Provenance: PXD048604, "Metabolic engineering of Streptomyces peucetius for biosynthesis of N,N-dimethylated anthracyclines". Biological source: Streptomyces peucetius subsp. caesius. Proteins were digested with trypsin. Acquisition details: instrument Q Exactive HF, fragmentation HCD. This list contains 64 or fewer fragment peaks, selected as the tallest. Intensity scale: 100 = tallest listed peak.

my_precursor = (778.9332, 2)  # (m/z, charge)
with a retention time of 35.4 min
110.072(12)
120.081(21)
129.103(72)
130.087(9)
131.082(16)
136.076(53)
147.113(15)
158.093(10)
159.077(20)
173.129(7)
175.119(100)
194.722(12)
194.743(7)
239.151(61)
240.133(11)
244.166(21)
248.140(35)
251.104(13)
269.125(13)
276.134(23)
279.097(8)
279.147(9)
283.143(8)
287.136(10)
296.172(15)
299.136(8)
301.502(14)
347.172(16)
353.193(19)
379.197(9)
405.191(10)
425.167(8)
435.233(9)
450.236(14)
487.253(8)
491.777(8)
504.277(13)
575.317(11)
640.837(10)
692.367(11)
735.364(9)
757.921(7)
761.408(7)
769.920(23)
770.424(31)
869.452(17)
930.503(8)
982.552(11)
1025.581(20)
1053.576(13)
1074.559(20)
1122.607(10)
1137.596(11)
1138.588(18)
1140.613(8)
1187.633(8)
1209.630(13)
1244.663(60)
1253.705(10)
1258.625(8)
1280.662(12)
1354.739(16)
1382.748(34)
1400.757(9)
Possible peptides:
1. (cam)-VRGLGSNQIASLER	65%
Measured neutral mass: 1555.852 Da
Assigned peaks: 175.12 (y1); 129.10 (a1); 1244.66 (y12); 1382.75 (b13); 770.42 (parent-NH3 2+); 769.92 (parent-H2O 2+); 1074.56 (y10); 1025.58 (a10); 159.08 (AS internal); 353.19 (b3-NH3); 869.45 (b8); 131.08 (AS-CO internal); 1354.74 (a13); 296.17 (b2-NH3); 504.28 (y4); 1053.58 (b10); 575.32 (y5); 982.55 (b9); 692.37 (y13-NH3 2+); 287.14 (y2-NH3); 1253.71 (b12); 158.09 (y1-NH3); 1122.61 (b11-H2O); 435.23 (b8 2+); 1400.76 (y13); 930.50 (y8); 1140.61 (b11); 487.25 (y4-NH3); 1187.63 (y11); 491.78 (b9 2+)